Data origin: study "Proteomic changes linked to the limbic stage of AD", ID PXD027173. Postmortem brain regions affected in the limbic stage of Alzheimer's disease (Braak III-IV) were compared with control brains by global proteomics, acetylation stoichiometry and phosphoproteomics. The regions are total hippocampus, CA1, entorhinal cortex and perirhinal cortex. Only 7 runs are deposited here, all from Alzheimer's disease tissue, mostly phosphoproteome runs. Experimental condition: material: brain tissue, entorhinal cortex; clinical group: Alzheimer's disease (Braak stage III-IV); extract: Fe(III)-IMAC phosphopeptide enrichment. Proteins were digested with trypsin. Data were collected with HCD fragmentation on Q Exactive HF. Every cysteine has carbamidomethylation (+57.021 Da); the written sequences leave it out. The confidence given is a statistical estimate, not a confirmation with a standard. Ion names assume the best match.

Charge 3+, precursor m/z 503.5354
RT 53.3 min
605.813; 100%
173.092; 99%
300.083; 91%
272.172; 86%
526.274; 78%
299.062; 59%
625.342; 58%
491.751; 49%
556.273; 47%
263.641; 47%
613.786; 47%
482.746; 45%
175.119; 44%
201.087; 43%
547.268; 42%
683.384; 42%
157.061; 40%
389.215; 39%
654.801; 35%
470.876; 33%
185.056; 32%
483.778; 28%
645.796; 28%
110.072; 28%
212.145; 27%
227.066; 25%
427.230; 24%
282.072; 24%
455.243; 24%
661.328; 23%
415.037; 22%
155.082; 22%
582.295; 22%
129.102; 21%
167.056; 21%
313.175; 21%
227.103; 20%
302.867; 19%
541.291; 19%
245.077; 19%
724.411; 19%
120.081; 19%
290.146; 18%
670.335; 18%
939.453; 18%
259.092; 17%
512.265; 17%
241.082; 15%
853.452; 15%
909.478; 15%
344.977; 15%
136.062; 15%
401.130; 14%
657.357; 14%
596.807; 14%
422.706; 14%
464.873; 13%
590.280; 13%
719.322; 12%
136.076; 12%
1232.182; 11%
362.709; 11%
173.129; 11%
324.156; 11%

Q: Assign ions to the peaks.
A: 175.119 y1; 290.146 y2; 389.215 y3; 526.274 y4; 263.641 y4(2+); 625.342 y5; 313.175 y5(2+); 724.411 y6; 362.709 y6(2+); 853.452 y7; 427.230 y7(2+); 491.751 y8(2+); 556.273 y9(2+); 613.786 y10(2+); 482.746 y8-H2O(2+); 547.268 y9-H2O(2+); 185.056 b2-H3PO4; 300.083 b3-H3PO4; 470.876 precursor-H3PO4(3+); 227.066 int(DE-H2O); 241.082 int(EE-H2O); 245.077 int(DE); 259.092 int(EE); 110.072 H immonium

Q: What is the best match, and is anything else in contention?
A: S(ph)DDEEEVVHVDR [99%]

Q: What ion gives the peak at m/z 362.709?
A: At m/z 362.709: y6(2+), corresponding to the last 6 residues (VVHVDR), charge 2+.

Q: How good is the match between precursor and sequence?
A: Referenced to the computed m/z of 503.5349, the error is +1.0 ppm.